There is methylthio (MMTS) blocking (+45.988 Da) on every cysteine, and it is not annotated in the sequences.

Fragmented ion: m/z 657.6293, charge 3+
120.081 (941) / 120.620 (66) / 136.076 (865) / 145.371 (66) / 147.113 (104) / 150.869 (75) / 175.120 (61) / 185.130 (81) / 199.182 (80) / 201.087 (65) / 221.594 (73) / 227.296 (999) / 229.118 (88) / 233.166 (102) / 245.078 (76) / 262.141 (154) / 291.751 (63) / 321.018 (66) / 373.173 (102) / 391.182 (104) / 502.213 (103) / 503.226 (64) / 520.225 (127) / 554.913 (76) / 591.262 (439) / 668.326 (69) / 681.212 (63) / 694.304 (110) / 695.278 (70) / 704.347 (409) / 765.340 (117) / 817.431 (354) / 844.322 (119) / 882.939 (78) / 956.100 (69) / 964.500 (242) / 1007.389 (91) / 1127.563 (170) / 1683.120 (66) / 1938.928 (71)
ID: MSYEDFAYFILAEEDK
Estimated probability: 0.99
Competing matches: none
Calculated mass: 1969.8655 Da
Error: +0.3 ppm
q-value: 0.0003
Neutral mass: 1969.866 Da
Peak assignments:
| m/z | ion |
|---|---|
| 120.081 | Imm-F |
| 136.076 | Imm-Y |
| 147.113 | y1 |
| 185.130 | internal LA |
| 201.087 | internal AE |
| 245.078 | internal ED |
| 262.141 | y2 |
| 373.173 | y3-H2O |
| 391.182 | y3 |
| 502.213 | y4-H2O |
| 520.225 | y4 |
| 591.262 | y5 |
| 704.347 | y6 |
| 817.431 | y7 |
| 844.322 | b7 |
| 964.500 | y8 |
| 1007.389 | b8 |
| 1127.563 | y9 |

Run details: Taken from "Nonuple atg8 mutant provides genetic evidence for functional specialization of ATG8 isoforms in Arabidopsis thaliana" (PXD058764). This one is from Arabidopsis thaliana. The study tests whether the nine ATG8 isoforms of Arabidopsis thaliana have specialised functions, using a nonuple atg8 mutant complemented with single isoforms. Proximity labelling proteomics (TurboID fused to ATG8A or ATG8H, with TurboID alone as control) in seedlings under nitrogen starvation or control medium identifies isoform-specific interactors. The proteins were cleaved with trypsin. Run on Orbitrap Exploris 480, fragmented with HCD.